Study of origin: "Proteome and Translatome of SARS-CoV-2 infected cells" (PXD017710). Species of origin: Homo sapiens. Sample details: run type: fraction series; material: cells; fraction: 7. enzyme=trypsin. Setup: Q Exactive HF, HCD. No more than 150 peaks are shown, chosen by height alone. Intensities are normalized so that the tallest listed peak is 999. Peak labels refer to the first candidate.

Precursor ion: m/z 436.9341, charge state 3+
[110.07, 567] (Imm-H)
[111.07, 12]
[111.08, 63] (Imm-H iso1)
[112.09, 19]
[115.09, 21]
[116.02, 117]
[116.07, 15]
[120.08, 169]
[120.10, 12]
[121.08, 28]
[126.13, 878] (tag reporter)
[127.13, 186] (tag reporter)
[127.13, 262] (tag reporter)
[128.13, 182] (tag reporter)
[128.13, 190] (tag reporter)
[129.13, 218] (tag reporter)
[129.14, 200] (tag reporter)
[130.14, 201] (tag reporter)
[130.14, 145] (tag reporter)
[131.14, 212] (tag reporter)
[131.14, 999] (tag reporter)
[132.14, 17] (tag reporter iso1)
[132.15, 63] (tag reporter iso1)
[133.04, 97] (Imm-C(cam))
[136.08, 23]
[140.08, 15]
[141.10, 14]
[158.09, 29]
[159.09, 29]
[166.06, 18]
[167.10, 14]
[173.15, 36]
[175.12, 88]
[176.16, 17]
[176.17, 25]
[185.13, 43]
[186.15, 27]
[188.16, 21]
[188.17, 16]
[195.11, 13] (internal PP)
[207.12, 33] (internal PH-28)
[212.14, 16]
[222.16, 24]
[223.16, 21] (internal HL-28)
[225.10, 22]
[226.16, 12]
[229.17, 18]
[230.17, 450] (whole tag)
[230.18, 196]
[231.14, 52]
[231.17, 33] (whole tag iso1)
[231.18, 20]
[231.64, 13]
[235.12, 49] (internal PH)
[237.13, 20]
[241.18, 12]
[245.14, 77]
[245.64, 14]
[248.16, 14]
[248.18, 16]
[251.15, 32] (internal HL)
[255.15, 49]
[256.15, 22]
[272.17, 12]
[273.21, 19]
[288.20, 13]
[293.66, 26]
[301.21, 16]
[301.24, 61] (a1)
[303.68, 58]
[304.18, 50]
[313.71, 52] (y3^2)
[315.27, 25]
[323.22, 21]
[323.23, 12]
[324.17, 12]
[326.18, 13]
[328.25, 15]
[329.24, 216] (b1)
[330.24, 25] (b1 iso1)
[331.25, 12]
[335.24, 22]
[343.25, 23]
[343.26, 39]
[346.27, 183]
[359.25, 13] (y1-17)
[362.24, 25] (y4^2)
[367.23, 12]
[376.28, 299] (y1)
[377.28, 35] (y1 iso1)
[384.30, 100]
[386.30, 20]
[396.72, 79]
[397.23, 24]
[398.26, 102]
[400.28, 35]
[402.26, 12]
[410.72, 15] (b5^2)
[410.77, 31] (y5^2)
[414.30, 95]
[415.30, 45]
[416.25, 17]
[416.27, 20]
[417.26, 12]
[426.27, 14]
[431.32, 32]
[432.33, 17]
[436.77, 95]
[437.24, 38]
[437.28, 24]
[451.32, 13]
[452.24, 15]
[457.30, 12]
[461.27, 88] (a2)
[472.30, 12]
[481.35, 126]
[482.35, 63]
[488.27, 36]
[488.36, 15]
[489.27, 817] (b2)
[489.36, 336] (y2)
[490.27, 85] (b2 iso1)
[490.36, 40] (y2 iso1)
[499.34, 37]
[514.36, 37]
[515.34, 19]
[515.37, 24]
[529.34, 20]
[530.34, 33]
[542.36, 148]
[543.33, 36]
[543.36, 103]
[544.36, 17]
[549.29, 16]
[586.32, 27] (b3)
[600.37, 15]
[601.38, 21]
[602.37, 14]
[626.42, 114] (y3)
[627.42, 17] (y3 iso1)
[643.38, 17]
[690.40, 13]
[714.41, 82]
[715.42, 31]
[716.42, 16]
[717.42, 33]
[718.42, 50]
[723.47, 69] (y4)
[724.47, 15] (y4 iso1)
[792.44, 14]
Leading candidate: [TMT6plex]-VC[Carbamidomethyl]PPHLK[TMT6plex]
Assignment confidence: 0.99
Formula: C54[13C]8H103N13[15N]2O13S
Calculated monoisotopic mass: 1307.7790 Da
Error: +1.2 ppm
Matched intensity: 66%
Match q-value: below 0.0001
Source protein: Nuclear mitotic apparatus protein 1 (NUMA1, Q14980)
Residues: 1929-1935
Organism: Homo sapiens
Order taken from the database: none